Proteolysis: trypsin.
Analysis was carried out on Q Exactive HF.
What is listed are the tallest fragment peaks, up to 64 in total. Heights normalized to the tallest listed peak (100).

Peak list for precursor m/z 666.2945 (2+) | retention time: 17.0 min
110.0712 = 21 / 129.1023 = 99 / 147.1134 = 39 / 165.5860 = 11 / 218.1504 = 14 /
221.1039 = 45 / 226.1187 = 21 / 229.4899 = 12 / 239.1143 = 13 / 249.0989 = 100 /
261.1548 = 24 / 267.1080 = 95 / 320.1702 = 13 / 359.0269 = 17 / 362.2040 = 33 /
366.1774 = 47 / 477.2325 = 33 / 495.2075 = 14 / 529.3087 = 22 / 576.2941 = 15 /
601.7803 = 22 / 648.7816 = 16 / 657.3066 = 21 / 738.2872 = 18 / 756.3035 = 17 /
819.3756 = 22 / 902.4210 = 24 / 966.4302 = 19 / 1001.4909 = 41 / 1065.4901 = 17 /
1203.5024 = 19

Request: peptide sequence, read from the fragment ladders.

The precursor, m/z 666.2945 with charge state 2+, has neutral mass 1330.574 Da.

y series, read from the C-terminus, starting from water plus a proton (19.018):
y1 147.1134: +128.0956 = K
y2 261.1548: +114.0414 = N
y3 362.2040: +101.0492 = T
y4 477.2325: +115.0285 = D
y5 576.2941: +99.0616 = V
y7 819.3756: +243.0815 = possibly D + Q, or E + N, or G + W
y8 966.4302: +147.0546 = M(+15.99)
y9 1065.4901: +99.0599 = V
The whole peptide (MH+) lies 266.09 above the last y ion, matching possibly E + H

b-ion ladder, read starting at the N-terminus, from a single proton (1.007):
b2 267.1080: +266.1007 = possibly E + H
b3 366.1774: +99.0694 = V
b? 756.3035: +390.1261 = an unassigned stretch

Partial sequence: [266.1007]VM[Oxidation][243.0815]VDTNK.

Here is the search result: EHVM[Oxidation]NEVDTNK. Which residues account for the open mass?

266.1007 = EH (calculated 266.102)
243.0815 = NE (calculated 243.086)
The whole peptide comes to 1330.582 Da, against 1330.574 measured.

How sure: good, 90%
Peak annotations: 110.0712 = immonium H, 129.1023 = y1-18, 147.1134 = y1, 239.1143 = a2, 249.0989 = b2-18, 261.1548 = y2, 267.1080 = b2, 362.2040 = y3, 366.1774 = b3, 477.2325 = y4, 495.2075 = b4-18, 576.2941 = y5, 601.7803 = y10^2+, 738.2872 = b6-18, 756.3035 = b6, 819.3756 = y7, 902.4210 = y8-64, 966.4302 = y8, 1001.4909 = y9-64, 1065.4901 = y9